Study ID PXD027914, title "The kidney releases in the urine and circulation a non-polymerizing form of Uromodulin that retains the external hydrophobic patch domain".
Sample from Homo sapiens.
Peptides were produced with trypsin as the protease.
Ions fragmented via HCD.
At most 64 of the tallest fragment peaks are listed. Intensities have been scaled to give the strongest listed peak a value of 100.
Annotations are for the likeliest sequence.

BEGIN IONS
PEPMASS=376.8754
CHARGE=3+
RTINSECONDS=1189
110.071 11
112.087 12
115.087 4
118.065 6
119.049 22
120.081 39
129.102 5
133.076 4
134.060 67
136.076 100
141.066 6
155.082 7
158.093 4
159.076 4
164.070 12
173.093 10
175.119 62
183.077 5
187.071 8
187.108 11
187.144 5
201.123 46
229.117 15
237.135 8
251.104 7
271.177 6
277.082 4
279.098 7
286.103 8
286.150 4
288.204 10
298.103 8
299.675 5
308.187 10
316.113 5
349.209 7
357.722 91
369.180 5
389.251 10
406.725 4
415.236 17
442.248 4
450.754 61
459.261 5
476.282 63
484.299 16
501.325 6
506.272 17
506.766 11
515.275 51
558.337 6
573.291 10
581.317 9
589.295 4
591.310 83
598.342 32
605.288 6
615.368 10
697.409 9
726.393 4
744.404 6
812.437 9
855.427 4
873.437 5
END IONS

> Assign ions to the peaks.
y1 (175.119) | y4 (501.325) | y5 (615.368) | y5++ (308.187) | y6++ (357.722) | y7++ (415.236) | y8++ (450.754) | y9++ (515.275) | b2 (229.117) | y1-NH3 (158.093) | y4-NH3 (484.299) | y5-NH3 (598.342) | y5-NH3++ (299.675) | y6-NH3 (697.409) | y6-NH3++ (349.209) | y7-NH3 (812.437) | y7-NH3++ (406.725) | y9-H2O++ (506.272) | y9-NH3++ (506.766) | a2 (201.123) | internal-AD-CO (159.076) | internal-AD (187.071) | internal-EAD-H2O (298.103) | internal-EAD (316.113) | immonium R-NH3 (112.087)

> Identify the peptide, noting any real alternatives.
VEADVNGLRR
Certainty: firm, 99%

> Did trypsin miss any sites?
Missed cleavage count: 1; located after R9.

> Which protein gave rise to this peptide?
Keratin, type I cytoskeletal 25 (KRT25, Q7Z3Z0), residues 182 to 191 (shared; other genes: 1).

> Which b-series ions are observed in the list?
b2.